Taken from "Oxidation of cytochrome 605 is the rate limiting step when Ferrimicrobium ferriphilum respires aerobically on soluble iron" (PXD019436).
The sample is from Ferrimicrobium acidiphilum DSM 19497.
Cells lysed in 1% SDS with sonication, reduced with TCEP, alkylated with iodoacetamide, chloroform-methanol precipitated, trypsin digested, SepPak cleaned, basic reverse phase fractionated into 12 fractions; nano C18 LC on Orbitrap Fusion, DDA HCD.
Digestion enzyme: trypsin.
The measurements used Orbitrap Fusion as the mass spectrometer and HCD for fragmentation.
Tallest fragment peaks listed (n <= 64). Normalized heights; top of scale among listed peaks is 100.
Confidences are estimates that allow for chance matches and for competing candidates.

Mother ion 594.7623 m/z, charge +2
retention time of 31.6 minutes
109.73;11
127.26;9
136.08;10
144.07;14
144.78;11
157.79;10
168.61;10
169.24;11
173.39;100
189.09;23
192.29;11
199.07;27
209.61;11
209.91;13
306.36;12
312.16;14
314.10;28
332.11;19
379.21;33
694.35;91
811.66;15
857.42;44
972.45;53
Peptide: DTDYSIDGFR (confidence 90%)
Modified residues: none; Calculated mass: 1187.5095 Da; Bond coverage: 4 of 9; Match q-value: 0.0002; Source protein: Glucose-6-phosphate 1-dehydrogenase (zwf1, A0A0D8FXE6); Residues: 43-52; Organism: Ferrimicrobium acidiphilum; Stretches of unproven order: D1-T2, S5-D7, G8-R10
Assignments: 694.35 [y6], 972.45 [y8], 857.42 [y7], 379.21 [y3], 314.10 [b3-H2O], 199.07 [b2-H2O], 189.09 [a2], 332.11 [b3], 136.08 [Y immonium]